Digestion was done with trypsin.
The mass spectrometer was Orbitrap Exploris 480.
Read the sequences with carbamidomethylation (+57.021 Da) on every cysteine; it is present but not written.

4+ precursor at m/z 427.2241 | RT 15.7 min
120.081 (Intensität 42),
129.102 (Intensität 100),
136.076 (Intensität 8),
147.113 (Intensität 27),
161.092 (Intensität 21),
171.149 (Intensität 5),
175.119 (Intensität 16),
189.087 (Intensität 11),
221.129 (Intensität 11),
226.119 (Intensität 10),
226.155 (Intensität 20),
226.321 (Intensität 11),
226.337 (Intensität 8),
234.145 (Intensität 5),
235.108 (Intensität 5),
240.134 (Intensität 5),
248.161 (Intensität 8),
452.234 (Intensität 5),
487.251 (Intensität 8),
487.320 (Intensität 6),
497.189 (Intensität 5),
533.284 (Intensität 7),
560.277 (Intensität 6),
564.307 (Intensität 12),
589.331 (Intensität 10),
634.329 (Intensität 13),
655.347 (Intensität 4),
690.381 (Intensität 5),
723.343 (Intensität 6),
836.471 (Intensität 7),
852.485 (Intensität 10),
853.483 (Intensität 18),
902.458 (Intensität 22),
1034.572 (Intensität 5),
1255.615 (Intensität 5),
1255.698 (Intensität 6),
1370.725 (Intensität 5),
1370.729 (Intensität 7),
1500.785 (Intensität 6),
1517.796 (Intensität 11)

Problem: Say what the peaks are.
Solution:
147.11 y1 +K
248.16 y2 +T
690.38 y6
902.46 y8 +PD
564.31 y10^2+ +PK
1255.70 y11 +K
1370.73 y12 +D
1517.80 y13 +F
189.09 b2 +ST
129.10 y1-H2O
161.09 a2
487.25 int EQKT
120.08 Imm-F

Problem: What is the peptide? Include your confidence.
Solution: STFDKPKPDGEQKTK (prob. 0.99)

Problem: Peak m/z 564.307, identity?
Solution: m/z 564.307, ion y10^2+, the last 10 residues (PKPDGEQKTK), charge 2+.